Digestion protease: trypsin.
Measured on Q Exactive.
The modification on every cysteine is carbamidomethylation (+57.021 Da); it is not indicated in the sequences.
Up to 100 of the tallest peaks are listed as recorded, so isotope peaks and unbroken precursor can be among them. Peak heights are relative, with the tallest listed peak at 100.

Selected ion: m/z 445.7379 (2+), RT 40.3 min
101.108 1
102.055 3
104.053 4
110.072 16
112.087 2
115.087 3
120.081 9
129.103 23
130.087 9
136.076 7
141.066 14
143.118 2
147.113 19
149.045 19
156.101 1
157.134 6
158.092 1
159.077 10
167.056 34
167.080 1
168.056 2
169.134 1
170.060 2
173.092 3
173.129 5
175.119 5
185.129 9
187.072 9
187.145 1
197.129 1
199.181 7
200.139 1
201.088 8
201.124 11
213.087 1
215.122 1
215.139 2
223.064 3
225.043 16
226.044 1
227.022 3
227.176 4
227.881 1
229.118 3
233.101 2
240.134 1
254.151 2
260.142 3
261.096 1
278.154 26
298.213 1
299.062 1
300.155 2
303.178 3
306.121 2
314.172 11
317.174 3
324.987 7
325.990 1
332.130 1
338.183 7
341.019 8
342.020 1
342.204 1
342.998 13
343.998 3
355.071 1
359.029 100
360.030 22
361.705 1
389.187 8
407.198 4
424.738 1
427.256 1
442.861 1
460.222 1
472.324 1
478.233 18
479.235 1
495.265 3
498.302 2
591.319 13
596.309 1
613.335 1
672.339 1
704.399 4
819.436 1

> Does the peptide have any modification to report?
None to report.

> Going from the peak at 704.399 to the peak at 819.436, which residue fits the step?
The residue mass of aspartate (D) is 115.027, which matches the gap of 115.037.

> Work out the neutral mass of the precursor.
Take the m/z, subtract 1.00728, multiply what remains by 2, and you get 889.461 Da.

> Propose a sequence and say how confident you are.
ADIIAEMK
Posterior probability: 99%

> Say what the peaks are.
101.11 is immonium K, 102.06 is immonium E, 104.05 is immonium M, 129.10 is y1-H2O, 130.09 is y1-NH3, 147.11 is y1, 159.08 is a2, 187.07 is b2, 260.14 is y2-H2O, 278.15 is y2, 298.21 is IIA internal, 300.16 is b3, 314.17 is IAE internal, 332.13 is AEM internal, 342.20 is DII internal, 389.19 is y3-H2O, 407.20 is y3, 427.26 is IIAE internal, 460.22 is y4-H2O, 478.23 is y4, 479.24 is y4 13C, 591.32 is y5, 704.40 is y6, 819.44 is y7

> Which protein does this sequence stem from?
Metal-binding protein ZinT (FUT82_06925, A0AAE6M6P1, Treponema phagedenis), residues 269 to 276 (shared; other genes: 1).

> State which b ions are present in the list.
b2 and b3.

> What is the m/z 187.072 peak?
The peak at m/z 187.072 is b2: the first 2 residues (AD), charge 1+.